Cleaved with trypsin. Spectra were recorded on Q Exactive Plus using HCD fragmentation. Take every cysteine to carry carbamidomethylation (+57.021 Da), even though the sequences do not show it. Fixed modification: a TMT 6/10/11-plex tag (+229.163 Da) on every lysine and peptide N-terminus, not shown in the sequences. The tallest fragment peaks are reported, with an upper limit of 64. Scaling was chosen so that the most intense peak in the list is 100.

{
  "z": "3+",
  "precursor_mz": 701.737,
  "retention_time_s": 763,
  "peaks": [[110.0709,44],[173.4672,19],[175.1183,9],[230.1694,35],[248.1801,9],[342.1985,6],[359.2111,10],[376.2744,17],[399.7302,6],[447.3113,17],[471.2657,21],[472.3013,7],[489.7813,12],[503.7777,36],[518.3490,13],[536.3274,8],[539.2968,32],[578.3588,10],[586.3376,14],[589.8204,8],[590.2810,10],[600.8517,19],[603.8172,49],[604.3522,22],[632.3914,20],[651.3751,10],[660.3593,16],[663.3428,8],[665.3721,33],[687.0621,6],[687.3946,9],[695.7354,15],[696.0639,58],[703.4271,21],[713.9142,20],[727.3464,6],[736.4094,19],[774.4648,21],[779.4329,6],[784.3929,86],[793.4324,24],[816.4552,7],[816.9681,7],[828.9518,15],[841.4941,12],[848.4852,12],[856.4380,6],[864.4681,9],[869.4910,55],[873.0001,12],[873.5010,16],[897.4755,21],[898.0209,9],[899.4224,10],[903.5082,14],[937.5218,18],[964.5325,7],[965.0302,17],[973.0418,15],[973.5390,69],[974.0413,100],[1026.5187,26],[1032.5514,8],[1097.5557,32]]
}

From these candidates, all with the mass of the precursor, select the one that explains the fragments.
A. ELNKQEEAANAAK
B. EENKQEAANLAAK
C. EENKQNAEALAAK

Answer: A

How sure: 99%
Peak labels:
230.1694  cleaved tag
359.2111  b1
376.2744  y1
447.3113  y2
518.3490  y3
536.3274  b5(2+)
586.3376  b3
600.8517  b6(2+)
632.3914  y4
665.3721  b7(2+)
695.7354  p-H2O(3+)
696.0639  p-NH3(3+)
703.4271  y5
736.4094  b9(2+)
774.4648  y6
793.4324  b10(2+)
816.4552  y11(2+)
828.9518  b11(2+)
864.4681  b12(2+)
873.0001  y12(2+)
873.5010  y12(2+)+i
903.5082  y7
1032.5514  y8
Probable co-eluting peptide: SVTSPPAHAELPSEPAQR (3+, m/z 701.71): y1 175.1183, y4 471.2657, b4 604.3522, y7 784.3929, b7 869.4910, y8 897.4755, y9 1026.5187, y10 1097.5557